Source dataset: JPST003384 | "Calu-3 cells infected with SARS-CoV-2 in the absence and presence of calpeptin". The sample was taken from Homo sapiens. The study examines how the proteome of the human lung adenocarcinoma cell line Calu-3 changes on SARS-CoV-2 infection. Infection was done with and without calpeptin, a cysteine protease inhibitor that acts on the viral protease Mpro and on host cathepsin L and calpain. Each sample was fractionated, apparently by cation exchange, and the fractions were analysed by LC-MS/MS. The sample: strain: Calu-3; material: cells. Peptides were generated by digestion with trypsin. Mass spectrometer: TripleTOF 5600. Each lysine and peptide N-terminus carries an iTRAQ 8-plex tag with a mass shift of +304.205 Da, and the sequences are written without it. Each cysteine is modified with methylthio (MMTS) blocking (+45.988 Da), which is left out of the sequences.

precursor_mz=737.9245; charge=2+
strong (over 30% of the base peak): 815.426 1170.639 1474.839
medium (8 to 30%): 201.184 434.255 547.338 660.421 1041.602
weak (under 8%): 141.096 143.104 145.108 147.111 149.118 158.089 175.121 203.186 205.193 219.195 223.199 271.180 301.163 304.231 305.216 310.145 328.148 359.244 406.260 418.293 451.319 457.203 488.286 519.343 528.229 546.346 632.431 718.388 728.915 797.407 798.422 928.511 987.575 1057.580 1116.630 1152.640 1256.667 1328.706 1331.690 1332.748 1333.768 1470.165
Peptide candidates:
1. ELIPTEEALR	confident
Mods: only the fixed ones
Elemental formula: C58[13C]7H111N16[15N]O21
Monoisotopic mass: 1473.8346 Da
Share of listed intensity explained: 42%
Backbone bonds with an ion: 7 of 9
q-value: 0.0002
Measured neutral mass: 1473.834 Da
Stretches of unproven order: T5-E6, A8-L9
Peak labels:
  175.121 y1
  271.180 y2-17
  305.216 cleaved tag
  359.244 y3
  406.260 a1
  434.255 b1
  488.286 y4
  519.343 a2
  528.229 PTEEA internal
  547.338 b2
  632.431 a3
  660.421 b3
  718.388 y6
  728.915 parent-18(2+)
  797.407 y7-18
  815.426 y7
  928.511 y8
  987.575 b6
  1041.602 y9
  1116.630 b7